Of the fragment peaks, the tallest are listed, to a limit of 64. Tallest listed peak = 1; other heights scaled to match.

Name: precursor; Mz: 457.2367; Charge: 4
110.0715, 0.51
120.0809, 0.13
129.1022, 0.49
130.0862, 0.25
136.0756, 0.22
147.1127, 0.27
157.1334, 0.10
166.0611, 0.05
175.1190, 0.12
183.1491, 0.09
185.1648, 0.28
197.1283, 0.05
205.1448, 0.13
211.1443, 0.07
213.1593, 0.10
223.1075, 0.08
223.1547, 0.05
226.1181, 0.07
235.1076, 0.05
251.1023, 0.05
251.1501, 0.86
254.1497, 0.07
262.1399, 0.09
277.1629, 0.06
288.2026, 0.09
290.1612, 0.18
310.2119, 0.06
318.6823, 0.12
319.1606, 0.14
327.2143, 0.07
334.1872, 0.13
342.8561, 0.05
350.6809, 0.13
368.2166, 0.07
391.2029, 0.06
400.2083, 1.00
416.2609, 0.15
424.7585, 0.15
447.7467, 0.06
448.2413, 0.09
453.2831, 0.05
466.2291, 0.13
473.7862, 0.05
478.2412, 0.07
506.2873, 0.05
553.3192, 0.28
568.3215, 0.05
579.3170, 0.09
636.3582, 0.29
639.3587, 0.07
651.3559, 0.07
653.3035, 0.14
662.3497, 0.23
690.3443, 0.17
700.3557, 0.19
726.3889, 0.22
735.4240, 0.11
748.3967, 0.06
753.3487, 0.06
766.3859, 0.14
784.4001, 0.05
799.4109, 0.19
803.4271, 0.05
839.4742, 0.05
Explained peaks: 147.1127: y1, 568.3215: y5, 639.3587: y6, 726.3889: y7, 839.4742: y8, 478.2412: b4, 753.3487: b7, 129.1022: y1-H2O, 130.0862: y1-NH3, 110.0715: Imm-H, 120.0809: Imm-F, 136.0756: Imm-Y
Peptide call: SRSFTSSYAISAANHVK, probability 90%
Modified residues: none
Elemental formula: C79H124N24O26
Matched intensity: 25%
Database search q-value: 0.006
Stretches of unproven order: S1-F4, T5-S7, Y8-A9, A13-V16

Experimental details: Species: Homo sapiens. Conditions of this sample: material: right atrium biopsy; clinical group: mitral valve regurgitation; fraction: 1. The protein sample was treated with trypsin for digestion. Precursors were fragmented using HCD; instrument: Q Exactive.